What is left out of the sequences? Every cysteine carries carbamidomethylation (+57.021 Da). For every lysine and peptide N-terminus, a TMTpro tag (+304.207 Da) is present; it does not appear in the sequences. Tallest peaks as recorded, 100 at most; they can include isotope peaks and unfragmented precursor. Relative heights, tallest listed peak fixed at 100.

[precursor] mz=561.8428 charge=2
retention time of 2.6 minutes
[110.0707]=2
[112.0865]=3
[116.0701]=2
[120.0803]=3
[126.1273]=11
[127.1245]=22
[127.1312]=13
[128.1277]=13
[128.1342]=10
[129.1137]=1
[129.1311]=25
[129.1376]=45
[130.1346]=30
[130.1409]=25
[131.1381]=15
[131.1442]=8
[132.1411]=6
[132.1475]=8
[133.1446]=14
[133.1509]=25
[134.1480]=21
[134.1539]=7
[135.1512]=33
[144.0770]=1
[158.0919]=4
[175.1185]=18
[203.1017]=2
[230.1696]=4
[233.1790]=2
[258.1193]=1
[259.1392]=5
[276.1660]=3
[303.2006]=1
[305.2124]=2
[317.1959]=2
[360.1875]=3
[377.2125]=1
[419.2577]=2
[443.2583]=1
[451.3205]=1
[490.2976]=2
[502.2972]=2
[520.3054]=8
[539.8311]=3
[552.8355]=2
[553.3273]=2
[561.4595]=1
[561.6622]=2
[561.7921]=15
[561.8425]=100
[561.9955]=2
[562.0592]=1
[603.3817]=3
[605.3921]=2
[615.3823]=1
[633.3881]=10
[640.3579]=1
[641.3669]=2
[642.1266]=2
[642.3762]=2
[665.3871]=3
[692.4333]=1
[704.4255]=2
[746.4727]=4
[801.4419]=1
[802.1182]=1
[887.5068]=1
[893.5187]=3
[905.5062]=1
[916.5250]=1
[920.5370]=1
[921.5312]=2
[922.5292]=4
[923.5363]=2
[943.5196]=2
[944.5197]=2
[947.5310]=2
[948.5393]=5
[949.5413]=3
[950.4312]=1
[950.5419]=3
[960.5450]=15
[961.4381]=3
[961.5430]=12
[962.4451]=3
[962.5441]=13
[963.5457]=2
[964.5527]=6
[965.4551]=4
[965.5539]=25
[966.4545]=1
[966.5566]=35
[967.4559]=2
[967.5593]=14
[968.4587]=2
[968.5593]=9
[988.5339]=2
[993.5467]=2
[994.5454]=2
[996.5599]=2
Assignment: NTILTTR
Match probability: 99%
Other possibilities: none close
Chemical formula: C42[13C]7H88N12[15N]2O15
Calculated mass: 1121.6729 Da
Share of listed intensity explained: 67%
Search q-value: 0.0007
Organism: Homo sapiens
Measured neutral mass: 1121.671 Da
Residues the ladder does not order: none
Labelled peaks:
m/z 175.1185: y1
m/z 276.1660: y2
m/z 377.2125: y3
m/z 490.2976: y4
m/z 603.3817: y5
m/z 704.4255: y6
m/z 419.2577: b1
m/z 520.3054: b2
m/z 633.3881: b3
m/z 746.4727: b4
m/z 158.0919: y1-NH3
m/z 259.1392: y2-NH3
m/z 360.1875: y3-NH3
m/z 502.2972: b2-H2O
m/z 615.3823: b3-H2O
m/z 605.3921: a3
m/z 552.8355: parent-H2O(2+)
m/z 553.3273: parent-NH3(2+)
m/z 561.8425: parent(2+)
m/z 112.0865: immonium R-NH3
m/z 129.1137: immonium R
m/z 305.2124: intact tag
m/z 126.1273: tag reporter
m/z 127.1245: tag reporter
m/z 127.1312: tag reporter
m/z 128.1277: tag reporter
m/z 128.1342: tag reporter
m/z 129.1311: tag reporter
m/z 129.1376: tag reporter
m/z 130.1346: tag reporter
m/z 130.1409: tag reporter
m/z 131.1381: tag reporter
m/z 131.1442: tag reporter
m/z 132.1411: tag reporter
m/z 132.1475: tag reporter
m/z 133.1446: tag reporter
m/z 133.1509: tag reporter
m/z 134.1480: tag reporter
m/z 134.1539: tag reporter
m/z 135.1512: tag reporter

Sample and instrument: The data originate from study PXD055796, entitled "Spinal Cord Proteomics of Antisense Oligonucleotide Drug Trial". This one is from Homo sapiens. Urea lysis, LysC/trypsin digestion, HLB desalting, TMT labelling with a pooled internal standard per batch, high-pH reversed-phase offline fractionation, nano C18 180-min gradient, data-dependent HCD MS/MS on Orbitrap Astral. The protein sample was treated with trypsin for digestion. The instrument in this experiment was Orbitrap Astral; ions were fragmented by HCD.